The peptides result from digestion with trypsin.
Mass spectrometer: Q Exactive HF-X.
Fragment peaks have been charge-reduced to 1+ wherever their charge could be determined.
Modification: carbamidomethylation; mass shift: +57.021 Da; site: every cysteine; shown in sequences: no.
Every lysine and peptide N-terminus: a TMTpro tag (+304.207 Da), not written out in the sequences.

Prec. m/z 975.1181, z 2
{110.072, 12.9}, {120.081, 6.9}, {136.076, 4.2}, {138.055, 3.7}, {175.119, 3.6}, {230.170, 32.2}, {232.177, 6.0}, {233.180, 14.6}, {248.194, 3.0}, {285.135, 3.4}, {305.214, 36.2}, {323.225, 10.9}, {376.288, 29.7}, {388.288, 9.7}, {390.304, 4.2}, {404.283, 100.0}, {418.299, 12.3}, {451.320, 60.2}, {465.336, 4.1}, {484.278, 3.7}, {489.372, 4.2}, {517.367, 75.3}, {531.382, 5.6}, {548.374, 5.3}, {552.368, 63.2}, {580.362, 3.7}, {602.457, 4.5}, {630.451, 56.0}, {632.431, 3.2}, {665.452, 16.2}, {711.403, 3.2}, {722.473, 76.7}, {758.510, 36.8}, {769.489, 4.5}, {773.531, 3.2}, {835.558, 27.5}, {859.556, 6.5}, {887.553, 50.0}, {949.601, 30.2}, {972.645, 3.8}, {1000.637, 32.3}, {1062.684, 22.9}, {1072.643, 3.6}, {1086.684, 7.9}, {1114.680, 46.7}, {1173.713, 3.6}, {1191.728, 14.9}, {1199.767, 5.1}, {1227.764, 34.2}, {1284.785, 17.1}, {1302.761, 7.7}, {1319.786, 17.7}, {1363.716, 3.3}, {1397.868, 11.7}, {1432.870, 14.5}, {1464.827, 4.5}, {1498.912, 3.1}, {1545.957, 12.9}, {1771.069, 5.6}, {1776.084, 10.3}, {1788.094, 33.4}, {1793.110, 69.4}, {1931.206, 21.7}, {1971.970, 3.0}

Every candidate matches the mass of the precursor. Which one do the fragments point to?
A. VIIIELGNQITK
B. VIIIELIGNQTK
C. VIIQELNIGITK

C - VIIQELNIGITK.

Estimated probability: 99%
Annotation:
| m/z | ion |
|---|---|
| 451.320 | y1 |
| 552.368 | y2 |
| 665.452 | y3 |
| 722.473 | y4 |
| 835.558 | y5 |
| 949.601 | y6 |
| 1062.684 | y7 |
| 1191.728 | y8 |
| 1319.786 | y9 |
| 1432.870 | y10 |
| 1545.957 | y11 |
| 404.283 | b1 |
| 517.367 | b2 |
| 630.451 | b3 |
| 758.510 | b4 |
| 887.553 | b5 |
| 1000.637 | b6 |
| 1114.680 | b7 |
| 1227.764 | b8 |
| 1284.785 | b9 |
| 1397.868 | b10 |
| 1498.912 | b11 |
| 1173.713 | y8-H2O |
| 1302.761 | y9-NH3 |
| 376.288 | a1 |
| 489.372 | a2 |
| 602.457 | a3 |
| 859.556 | a5 |
| 972.645 | a6 |
| 1086.684 | a7 |
| 1199.767 | a8 |
| 484.278 | int(IIQE) |
| 305.214 | cleaved tag |